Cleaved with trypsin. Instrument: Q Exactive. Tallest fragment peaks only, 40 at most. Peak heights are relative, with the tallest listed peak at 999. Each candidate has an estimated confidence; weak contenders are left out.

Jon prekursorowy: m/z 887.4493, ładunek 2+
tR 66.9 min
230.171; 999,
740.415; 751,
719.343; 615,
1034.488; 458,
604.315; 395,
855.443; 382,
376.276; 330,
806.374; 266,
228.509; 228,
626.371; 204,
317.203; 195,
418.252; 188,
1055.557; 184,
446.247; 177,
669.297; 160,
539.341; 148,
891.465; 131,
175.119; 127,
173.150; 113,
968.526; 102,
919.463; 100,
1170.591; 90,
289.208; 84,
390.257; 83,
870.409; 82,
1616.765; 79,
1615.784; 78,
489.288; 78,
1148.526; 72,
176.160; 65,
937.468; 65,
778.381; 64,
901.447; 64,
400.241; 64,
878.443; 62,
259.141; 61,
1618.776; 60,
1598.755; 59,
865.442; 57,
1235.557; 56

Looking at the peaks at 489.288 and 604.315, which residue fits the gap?
Observed difference: 115.027. Matching residue: aspartate (D). Residue mass: 115.027.

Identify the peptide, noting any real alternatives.
[TMT6plex]-STADDSLN[Deamidated]NSYK[TMT6plex], 99%

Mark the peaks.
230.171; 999 cleaved tag,
740.415; 751 y4,
719.343; 615 b5,
1034.488; 458 b8,
604.315; 395 b4,
855.443; 382 y5,
376.276; 330 y1,
806.374; 266 b6,
228.509; 228 unassigned,
626.371; 204 y3,
317.203; 195 b1,
418.252; 188 b2,
1055.557; 184 y7,
446.247; 177 unassigned,
669.297; 160 unassigned,
539.341; 148 y2,
891.465; 131 a7,
175.119; 127 unassigned,
173.150; 113 unassigned,
968.526; 102 y6,
919.463; 100 b7,
1170.591; 90 y8,
289.208; 84 a1,
390.257; 83 a2,
870.409; 82 unassigned,
1616.765; 79 unassigned,
1615.784; 78 unassigned,
489.288; 78 b3,
1148.526; 72 b9,
176.160; 65 unassigned,
937.468; 65 unassigned,
778.381; 64 a6,
901.447; 64 b7-H2O,
400.241; 64 b2-H2O,
878.443; 62 prec-H2O++,
259.141; 61 unassigned,
1618.776; 60 unassigned,
1598.755; 59 unassigned,
865.442; 57 unassigned,
1235.557; 56 b10